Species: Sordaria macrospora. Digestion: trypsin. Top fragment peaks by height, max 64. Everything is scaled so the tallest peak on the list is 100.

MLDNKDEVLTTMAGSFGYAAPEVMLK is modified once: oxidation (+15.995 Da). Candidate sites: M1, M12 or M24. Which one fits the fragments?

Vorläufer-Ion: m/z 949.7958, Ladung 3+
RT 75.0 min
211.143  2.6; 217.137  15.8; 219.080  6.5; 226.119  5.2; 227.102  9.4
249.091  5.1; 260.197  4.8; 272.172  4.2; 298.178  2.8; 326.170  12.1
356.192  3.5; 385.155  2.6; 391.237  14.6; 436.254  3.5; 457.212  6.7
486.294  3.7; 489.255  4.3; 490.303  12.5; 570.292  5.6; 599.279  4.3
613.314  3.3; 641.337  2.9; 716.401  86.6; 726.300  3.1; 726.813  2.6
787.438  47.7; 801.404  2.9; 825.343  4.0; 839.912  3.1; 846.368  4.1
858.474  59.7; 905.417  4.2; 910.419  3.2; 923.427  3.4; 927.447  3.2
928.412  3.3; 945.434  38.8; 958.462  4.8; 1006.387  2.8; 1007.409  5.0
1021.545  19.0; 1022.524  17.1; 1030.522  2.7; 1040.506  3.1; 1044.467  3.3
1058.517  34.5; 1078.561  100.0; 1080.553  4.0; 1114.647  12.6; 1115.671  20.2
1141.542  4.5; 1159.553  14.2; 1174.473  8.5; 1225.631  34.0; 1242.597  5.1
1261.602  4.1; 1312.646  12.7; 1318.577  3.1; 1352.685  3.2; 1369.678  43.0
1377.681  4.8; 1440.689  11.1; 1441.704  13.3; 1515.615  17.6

Agreement with b8+ at 945.434, b9+ at 1058.517 and b10+ at 1159.553 is found for M12 but not for M1. The ion evidence from y6+ at 716.401, y8+ at 858.474 and y10+ at 1078.561 matches a modified M12 and not a modification on M24. The site of modification is M12; the peptide is MLDNKDEVLTTM[+15.9949]AGSFGYAAPEVMLK.

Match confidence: 99%
Fragment assignments: 1078.561 = y10+, 716.401 = y6+, 858.474 = y8+, 787.438 = y7+, 1369.678 = y13+, 945.434 = b8+, 1058.517 = b9+, 1225.631 = y11+, 1021.545 = y9+, 217.137 = a2+, 391.237 = y3+, 1159.553 = b10+, 1312.646 = y12+, 490.303 = y4+, 326.170 = internal PEV, 227.102 = internal PE, 457.212 = internal PEVM, 219.080 = internal M[+15.9949]A, 570.292 = internal PEVML, 249.091 = internal TM[+15.9949], 1242.597 = b11-H2O+, 260.197 = y2+, 1141.542 = b10-H2O+, 905.417 = b17-NH3++, 846.368 = b7+, 928.412 = b8-NH3+, 613.314 = y11++, 1040.506 = b9-H2O+, 1030.522 = a9+